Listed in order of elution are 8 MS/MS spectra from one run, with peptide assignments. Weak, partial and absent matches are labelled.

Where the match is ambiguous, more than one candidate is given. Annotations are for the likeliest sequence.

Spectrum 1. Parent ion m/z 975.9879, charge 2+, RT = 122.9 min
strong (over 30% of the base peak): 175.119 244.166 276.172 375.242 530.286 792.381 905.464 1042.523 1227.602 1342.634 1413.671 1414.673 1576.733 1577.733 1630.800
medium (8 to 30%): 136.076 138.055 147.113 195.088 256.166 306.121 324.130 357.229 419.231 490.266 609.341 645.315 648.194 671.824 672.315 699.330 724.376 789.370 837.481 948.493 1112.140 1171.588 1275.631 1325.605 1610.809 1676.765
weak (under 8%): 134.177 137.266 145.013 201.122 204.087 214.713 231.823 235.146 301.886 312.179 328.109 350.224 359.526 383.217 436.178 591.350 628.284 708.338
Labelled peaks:
mz,ion
175.12,y1
312.18,y2
383.22,y3
530.29,y4
645.32,y5
792.38,y6
905.46,y7
1042.52,y8
1227.60,y10
1342.63,y11
671.82,y11^2+
1413.67,y12
1576.73,y13
276.17,b2
375.24,b3
609.34,b5
724.38,b6
628.28,y5-17
1325.61,y11-17
357.23,b3-18
136.08,Imm-Y
1414.67,y12 M+1
1577.73,y13 M+1
Plausible peptides: {"FKVYAN(deam)GQHLFDFAHR": "very high"}

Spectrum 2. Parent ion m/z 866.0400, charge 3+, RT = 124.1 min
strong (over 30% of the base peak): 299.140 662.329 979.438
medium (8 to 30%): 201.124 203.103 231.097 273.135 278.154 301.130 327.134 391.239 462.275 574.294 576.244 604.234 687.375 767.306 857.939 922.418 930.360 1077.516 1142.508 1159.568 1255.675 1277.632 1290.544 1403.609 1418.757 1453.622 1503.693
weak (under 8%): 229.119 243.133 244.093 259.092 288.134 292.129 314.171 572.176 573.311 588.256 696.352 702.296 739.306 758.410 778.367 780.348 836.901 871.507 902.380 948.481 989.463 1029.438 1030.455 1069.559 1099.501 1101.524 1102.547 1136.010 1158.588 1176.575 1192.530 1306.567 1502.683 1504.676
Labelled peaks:
mz,ion
278.15,y2
391.24,y3
462.28,y4
922.42,y8
979.44,y9
1142.51,y10
1403.61,y13
702.30,y13^2+
1502.68,y14
327.13,b2
930.36,b7
1453.62,b12
573.31,y5-18
574.29,y5-17
299.14,a2
244.09,internal NE
273.14,internal YH-28
301.13,internal YH
314.17,internal EAL
1503.69,y14 M+1
Plausible peptides: {"YYSSEYHYVGGFYGGC(cam)NEALMK picked at isotope +1": "high"}

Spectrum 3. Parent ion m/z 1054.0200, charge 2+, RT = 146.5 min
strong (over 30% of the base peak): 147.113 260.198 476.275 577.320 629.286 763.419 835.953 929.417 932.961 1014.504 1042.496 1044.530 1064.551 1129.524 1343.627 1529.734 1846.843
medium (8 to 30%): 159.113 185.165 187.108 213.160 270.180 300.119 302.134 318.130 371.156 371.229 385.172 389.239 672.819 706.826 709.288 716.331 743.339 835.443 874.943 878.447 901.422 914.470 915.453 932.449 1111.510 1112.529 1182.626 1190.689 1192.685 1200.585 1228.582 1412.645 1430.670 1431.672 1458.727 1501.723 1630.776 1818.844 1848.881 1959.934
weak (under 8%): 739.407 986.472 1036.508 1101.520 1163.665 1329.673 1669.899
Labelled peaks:
mz,ion
147.11,y1
260.20,y2
389.24,y3
476.28,y4
577.32,y5
763.42,y7
878.45,y8
1064.55,y10
874.94,y15^2+
932.45,y16^2+
629.29,b5
743.34,b6
929.42,b7
1042.50,b8
1129.52,b9
1228.58,b10
1343.63,b11
1430.67,b12
1529.73,b13
1630.78,b14
1846.84,b16
1959.93,b17
371.23,y3-18
1111.51,b9-18
1412.65,b12-18
706.83,b12-18^2+
901.42,a7
1014.50,a8
1501.72,a13
1818.84,a16
1044.53,parent-18^2+
159.11,internal SV-28
187.11,internal SV
300.12,internal TSE-18
302.13,internal SVD
318.13,internal TSE
1431.67,b12 M+1
Plausible peptides: {"LEDRDNWISVDSVTSEIK picked at isotope +1": "high"}

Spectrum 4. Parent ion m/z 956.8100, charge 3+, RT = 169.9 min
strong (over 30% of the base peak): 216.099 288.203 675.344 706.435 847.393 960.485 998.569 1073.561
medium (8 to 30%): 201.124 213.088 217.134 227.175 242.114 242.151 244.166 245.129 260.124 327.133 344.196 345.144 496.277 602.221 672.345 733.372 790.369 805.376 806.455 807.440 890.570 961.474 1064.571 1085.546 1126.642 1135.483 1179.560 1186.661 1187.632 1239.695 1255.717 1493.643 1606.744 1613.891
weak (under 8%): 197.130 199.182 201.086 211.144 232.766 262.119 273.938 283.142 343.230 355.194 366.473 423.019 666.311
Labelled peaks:
mz,ion
288.20,y2
675.34,y6
790.37,y7
847.39,y8
960.49,y9
1073.56,y10
216.10,b2
345.14,b3
327.13,b3-18
199.18,internal II-28
227.18,internal II
242.15,internal QL
262.12,internal FN
Plausible peptides: {"NTEYFNQLKDNSN(deam)IILLGDSQGDLR": "very low", "NTEYFNQLKDN(deam)SNIILLGDSQGDLR": "very low", "NTEYFN(deam)QLKDNSNIILLGDSQGDLR": "very low", "NTEYFNQ(deam)LKDNSNIILLGDSQGDLR": "very low"}
These differ only in where the modification sits.

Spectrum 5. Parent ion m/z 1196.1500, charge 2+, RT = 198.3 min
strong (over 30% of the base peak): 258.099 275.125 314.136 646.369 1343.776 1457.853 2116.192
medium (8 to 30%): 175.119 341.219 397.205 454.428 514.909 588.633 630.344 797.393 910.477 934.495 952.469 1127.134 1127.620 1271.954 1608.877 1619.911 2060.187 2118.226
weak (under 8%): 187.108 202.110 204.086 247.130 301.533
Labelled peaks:
mz,ion
175.12,y1
646.37,y5
1343.78,y12
1619.91,y14
2116.19,y19
1127.13,y20^2+
275.13,b2
314.14,b3-18
247.13,a2
Plausible peptides: {"HHGPQTLYLPVTLSSIPVFQR picked at isotope +1": "high"}

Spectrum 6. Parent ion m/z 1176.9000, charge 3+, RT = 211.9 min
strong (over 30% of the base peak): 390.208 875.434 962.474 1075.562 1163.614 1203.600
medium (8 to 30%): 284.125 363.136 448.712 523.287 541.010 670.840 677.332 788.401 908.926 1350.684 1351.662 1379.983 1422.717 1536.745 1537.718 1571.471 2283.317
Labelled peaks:
mz,ion
390.21,y3
788.40,y8
875.43,y9
962.47,y10
1075.56,y11
1203.60,y13
1350.68,y14
1536.75,y16
Plausible peptides: {"MTGGLQTYASDQVQNN(deam)GLIDAFGALSSGNGAVSQR": "very low", "MTGGLQTYASDQVQNNGLIDAFGALSSGNGAVSQR picked at isotope +1": "very low", "MTGGLQTYASDQVQN(deam)NGLIDAFGALSSGNGAVSQR": "very low"}

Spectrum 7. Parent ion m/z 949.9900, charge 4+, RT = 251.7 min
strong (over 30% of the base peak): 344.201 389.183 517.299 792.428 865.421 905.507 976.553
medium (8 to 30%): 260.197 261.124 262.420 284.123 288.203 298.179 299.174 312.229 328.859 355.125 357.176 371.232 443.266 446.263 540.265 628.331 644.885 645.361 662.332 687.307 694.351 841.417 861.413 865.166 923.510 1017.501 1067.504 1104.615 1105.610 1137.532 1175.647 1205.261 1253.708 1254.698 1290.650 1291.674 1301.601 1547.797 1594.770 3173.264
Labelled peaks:
mz,ion
260.20,y2
446.26,y4
517.30,y5
645.36,y6
792.43,y7
905.51,y8
976.55,y9
1104.62,y10
1175.65,y11
1547.80,y14
344.20,b3
443.27,b4
1253.71,b11
371.23,y3-18
628.33,y6-17
284.12,internal PDA
299.17,internal AQV
312.23,internal LVV
357.18,internal QVE
1105.61,y10 M+1
Plausible peptides: {"MLVVLLQANRDPDAGIDEAQVEQDAQALFQAGELK picked at isotope +1": "high"}

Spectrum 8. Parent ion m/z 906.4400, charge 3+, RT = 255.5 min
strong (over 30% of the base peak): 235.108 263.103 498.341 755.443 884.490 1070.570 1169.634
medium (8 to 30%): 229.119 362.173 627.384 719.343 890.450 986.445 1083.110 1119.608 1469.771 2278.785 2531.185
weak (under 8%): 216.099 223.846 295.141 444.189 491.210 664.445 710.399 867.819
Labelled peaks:
mz,ion
498.34,y4
627.38,y5
755.44,y6
884.49,y7
1070.57,y8
1169.63,y9
1469.77,y11
263.10,b2
362.17,b3
491.21,b4
235.11,a2
216.10,internal SQ
229.12,internal VE
444.19,internal WEQ
Plausible peptides: {"DFVEAPSQMLENWVWEQEPLLR picked at isotope +1": "low", "DFVEAPSQ(deam)MLENWVWEQEPLLR": "very low", "DFVEAPSQMLEN(deam)WVWEQEPLLR": "very low"}

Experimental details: Species of origin: Homo sapiens. Sample details: material: colon mucosa biopsy (sigmoid); clinical group: healthy control; method: nanoLC C18, Q Exactive Plus, positive DDA, label-free. The protease here was trypsin. How were the ions fragmented? By HCD.